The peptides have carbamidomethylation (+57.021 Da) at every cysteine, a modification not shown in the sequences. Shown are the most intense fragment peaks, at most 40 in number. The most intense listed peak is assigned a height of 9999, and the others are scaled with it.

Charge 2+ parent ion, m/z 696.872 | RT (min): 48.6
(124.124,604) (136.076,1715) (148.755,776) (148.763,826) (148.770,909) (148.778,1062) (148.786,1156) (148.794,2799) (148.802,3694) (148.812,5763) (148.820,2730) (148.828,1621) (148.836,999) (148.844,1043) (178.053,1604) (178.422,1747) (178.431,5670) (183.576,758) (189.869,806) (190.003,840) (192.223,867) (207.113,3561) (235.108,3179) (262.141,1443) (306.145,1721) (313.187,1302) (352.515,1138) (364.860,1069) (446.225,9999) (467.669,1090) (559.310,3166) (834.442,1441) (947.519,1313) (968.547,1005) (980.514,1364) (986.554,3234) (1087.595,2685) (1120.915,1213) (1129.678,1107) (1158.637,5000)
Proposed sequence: YAATSQVLLPSKD
Certainty: almost certain, 99%
PTMs: none; Calculated mass: 1391.7296 Da; Bond coverage: 6 of 12; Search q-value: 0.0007; Observed mass: 1391.729 Da; Specificity: one end was not made by the enzyme; Stretches of unproven order: Y1-A2, S5-L8, P10-S11, K12-D13
Ions assigned:
136.076  Imm-Y
207.113  a2
235.108  b2
262.141  y2
306.145  b3
313.187  int. PSK
446.225  y4
559.310  y5
834.442  b8
947.519  b9
968.547  y9-H2O
986.554  y9
1087.595  y10
1158.637  y11

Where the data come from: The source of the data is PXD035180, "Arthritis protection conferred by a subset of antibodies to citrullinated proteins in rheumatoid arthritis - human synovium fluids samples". The origin of the sample is Homo sapiens. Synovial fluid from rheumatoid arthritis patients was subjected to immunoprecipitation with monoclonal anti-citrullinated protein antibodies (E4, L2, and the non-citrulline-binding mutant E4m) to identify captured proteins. Conditions of this sample: material: synovial fluid, immunoprecipitated; clinical group: rheumatoid arthritis. The protease used was trypsin. The mass spectrometer used was Orbitrap Fusion Lumos, with HCD as the fragmentation method.